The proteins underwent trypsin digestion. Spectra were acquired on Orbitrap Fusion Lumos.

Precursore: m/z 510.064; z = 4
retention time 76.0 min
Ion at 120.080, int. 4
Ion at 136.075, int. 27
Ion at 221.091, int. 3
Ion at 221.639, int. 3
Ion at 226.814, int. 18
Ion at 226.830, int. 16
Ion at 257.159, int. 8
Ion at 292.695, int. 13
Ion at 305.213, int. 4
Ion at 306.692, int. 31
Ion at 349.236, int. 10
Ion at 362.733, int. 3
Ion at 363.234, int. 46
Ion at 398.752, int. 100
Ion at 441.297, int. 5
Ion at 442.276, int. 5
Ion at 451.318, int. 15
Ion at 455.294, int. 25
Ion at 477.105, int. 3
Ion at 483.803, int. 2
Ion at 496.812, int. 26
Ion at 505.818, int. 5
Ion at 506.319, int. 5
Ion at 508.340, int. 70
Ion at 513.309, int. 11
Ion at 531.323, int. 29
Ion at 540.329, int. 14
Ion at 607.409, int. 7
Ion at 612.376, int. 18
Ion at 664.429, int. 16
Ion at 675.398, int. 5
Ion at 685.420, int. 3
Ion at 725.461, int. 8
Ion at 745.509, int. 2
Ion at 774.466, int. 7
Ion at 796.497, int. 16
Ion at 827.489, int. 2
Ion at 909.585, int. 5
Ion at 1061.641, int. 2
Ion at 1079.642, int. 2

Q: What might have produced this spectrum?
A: {"[TMTpro]-HAVIALTSIYGVGK[TMTpro]": "very high"}

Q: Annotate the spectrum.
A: 136.075 [immonium Y], 221.091 [int(YG)], 221.639 [b1²⁺], 257.159 [b2²⁺], 305.213 [tag ion], 306.692 [b3²⁺], 363.234 [b4²⁺], 398.752 [b5²⁺], 442.276 [b1], 451.318 [y1], 455.294 [b6²⁺], 496.812 [b7-H2O²⁺], 505.818 [b7²⁺], 506.319 [b7²⁺ iso1], 508.340 [y2], 513.309 [b2], 540.329 [b8-H2O²⁺], 607.409 [y3], 612.376 [b3], 664.429 [y4], 725.461 [b4], 796.497 [b5], 827.489 [y5], 909.585 [b6], 1079.642 [b8-H2O]

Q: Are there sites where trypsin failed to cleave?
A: Zero.

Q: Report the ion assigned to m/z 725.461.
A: m/z 725.461 is due to b4, that is, the first 4 residues (HAVI), charge 1+.

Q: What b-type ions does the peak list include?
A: b1, b2, b3, b4, b5, b6 and b7.